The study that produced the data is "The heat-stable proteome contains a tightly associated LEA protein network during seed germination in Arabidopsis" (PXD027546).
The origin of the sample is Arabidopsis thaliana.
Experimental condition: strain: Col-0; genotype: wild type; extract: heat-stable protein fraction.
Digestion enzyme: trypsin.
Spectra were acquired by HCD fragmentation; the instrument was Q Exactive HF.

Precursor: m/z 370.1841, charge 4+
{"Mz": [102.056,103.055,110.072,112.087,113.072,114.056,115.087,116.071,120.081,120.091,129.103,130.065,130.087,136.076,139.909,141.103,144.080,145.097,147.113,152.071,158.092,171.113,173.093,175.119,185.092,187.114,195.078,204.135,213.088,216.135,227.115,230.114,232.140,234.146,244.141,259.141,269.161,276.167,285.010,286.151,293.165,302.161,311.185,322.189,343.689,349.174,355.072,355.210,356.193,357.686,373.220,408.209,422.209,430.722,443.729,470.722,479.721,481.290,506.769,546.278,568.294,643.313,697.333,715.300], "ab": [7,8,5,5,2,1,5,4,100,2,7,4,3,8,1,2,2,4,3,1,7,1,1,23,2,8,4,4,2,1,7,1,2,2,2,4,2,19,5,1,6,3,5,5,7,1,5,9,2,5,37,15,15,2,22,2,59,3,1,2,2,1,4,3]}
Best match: SRQGREEDFPTR
How sure: confident, 99%
Theoretical neutral mass: 1476.7070 Da; Precursor error: +0.2 ppm; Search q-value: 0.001; Order taken from the database: S1-R2, Q3-R5
Peak assignments:
Imm-E: 102.056
Imm-R-NH3: 112.087
Imm-F: 120.081
y1-NH3: 158.092
y1: 175.119
y3^2: 187.114
b2-NH3: 227.115
b2: 244.141
y2-NH3: 259.141
y2: 276.167
int RE: 286.151
b5^2: 293.165
b6-NH3^2: 349.174
y3-H2O: 355.210
y3-NH3: 356.193
b6^2: 357.686
y3: 373.220
b7^2: 422.209
b8^2: 479.721
b5-NH3: 568.294
b6-NH3: 697.333